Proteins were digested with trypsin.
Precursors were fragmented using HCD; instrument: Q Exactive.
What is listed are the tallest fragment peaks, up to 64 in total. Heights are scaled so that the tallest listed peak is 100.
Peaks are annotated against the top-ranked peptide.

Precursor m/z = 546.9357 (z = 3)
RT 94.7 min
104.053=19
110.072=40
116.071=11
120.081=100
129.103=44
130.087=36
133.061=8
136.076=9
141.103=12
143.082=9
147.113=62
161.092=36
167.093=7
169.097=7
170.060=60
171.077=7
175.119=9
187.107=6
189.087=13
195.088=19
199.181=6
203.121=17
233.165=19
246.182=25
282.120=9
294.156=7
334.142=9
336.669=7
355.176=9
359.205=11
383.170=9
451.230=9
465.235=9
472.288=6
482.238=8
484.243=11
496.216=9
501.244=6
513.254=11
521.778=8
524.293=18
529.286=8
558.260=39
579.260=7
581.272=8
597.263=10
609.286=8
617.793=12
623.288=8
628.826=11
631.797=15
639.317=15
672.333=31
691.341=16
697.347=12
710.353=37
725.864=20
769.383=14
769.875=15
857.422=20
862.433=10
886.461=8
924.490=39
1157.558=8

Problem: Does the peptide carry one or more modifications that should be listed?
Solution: Yes, report carbamidomethylation on K7.

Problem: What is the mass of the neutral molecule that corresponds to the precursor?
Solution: 1637.785 Da, obtained as 3 × (m/z − 1.00728).

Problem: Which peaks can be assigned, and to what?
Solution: 147.113 = y1 +K; 246.182 = y2 +V; 524.293 = y4 +FM; 639.317 = y5 +D; 710.353 = y6 +A; 857.422 = y7 +F; 521.778 = y8(2+) +K[+57.0215]; 1157.558 = y9 +D; 628.826 = y10(2+) +V; 697.347 = y11(2+) +H; 725.864 = y12(2+) +G; 484.243 = y12(3+); 769.383 = y13(2+) +S; 189.087 = b2 +TS; 383.170 = b4 +GH; 482.238 = b5 +V; 597.263 = b6 +D; 465.235 = b8(2+) +K[+57.0215]F; 558.260 = b10(2+) +AD; 631.797 = b11(2+) +F; 129.103 = y1-H2O; 130.087 = y1-NH3; 513.254 = y8-NH3(2+); 171.077 = b2-H2O; 579.260 = b6-H2O; 623.288 = b11-NH3(2+); 161.092 = a2; 355.176 = a4; 167.093 = internal-GH-CO; 195.088 = internal-GH; 282.120 = internal-SGH; 294.156 = internal-GHV; 334.142 = internal-FAD; 104.053 = immonium M; 110.072 = immonium H; 120.081 = immonium F

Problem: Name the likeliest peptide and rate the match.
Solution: TSGHVDK[+57.0215]FADFMVK
Posterior probability: 90%